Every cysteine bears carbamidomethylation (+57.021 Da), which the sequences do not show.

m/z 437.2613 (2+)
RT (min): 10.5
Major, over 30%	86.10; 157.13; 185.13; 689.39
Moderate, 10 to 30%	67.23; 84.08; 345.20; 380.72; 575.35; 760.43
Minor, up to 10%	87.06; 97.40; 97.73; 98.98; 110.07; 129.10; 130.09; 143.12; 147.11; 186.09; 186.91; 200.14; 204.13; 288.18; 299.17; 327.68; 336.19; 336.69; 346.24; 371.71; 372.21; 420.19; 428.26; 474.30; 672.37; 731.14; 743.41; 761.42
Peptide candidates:
1. LANTQGK(me)K, probability 0.85
Modified residues: methylation on K7
Chemical formula: C37H68N12O12
Calculated mass: 872.5080 Da
Mass error: +0.1 ppm
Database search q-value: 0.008
Protein match: Cell division cycle 5-like protein (CDC5L, Q99459)
Species: Homo sapiens
Measured neutral mass: 872.508 Da
Peak labels:
m/z 84.08: imm(K-17)
m/z 86.10: imm(L/I)
m/z 87.06: imm(N)
m/z 129.10: y1-18
m/z 130.09: y1-17
m/z 147.11: y1
m/z 157.13: a2
m/z 185.13: b2
m/z 186.09: internal AN
m/z 200.14: internal GK(me)
m/z 288.18: y5(2+)
m/z 299.17: b3
m/z 336.19: y6-18(2+)
m/z 336.69: y6-17(2+)
m/z 345.20: y6(2+)
m/z 346.24: y3
m/z 371.71: y7-18(2+)
m/z 372.21: y7-17(2+)
m/z 380.72: y7(2+)
m/z 428.26: precursor-18(2+)
m/z 474.30: y4
m/z 575.35: y5
m/z 672.37: y6-17
m/z 689.39: y6
m/z 743.41: y7-17
m/z 760.43: y7

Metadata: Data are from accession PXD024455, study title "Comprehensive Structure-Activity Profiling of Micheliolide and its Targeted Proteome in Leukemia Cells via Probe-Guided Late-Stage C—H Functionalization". Sampled organism(s): Homo sapiens. Experimental condition: strain: M9-ENL1; material: cell lysate; extract: neutravidin pull-down with biotinylated micheliolide probe. The digestion used trypsin. How were the spectra acquired? On Q Exactive Plus, using HCD.